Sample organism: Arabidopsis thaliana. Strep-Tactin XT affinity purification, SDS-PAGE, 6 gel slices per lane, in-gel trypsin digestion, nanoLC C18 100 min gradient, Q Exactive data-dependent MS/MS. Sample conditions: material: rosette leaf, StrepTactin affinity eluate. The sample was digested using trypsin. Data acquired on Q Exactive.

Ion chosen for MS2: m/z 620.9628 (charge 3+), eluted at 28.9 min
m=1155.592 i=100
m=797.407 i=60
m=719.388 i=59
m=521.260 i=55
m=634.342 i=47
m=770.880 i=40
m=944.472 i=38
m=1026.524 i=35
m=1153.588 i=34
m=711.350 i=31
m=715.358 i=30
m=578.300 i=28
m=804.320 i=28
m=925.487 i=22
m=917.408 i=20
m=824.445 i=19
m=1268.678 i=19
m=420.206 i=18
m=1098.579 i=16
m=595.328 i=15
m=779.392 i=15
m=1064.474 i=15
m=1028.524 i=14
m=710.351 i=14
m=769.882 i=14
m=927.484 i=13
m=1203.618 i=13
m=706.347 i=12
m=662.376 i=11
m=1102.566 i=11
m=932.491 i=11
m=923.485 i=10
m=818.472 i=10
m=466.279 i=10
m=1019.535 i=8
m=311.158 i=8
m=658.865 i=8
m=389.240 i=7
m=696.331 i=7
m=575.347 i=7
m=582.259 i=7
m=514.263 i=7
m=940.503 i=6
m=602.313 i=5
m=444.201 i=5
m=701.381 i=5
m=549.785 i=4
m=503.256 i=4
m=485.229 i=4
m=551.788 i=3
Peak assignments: [(797.407, "y7"), (521.260, "y5"), (634.342, "y6"), (944.472, "y8"), (804.320, "b7"), (917.408, "b8"), (420.206, "y4"), (779.392, "y7-H2O"), (1064.474, "b9")]
Putative peptide: MKEGQN[+0.9840]DIFYITGESK (confidence 80%); MKEGQ[+0.9840]NDIFYITGESK (confidence 5%)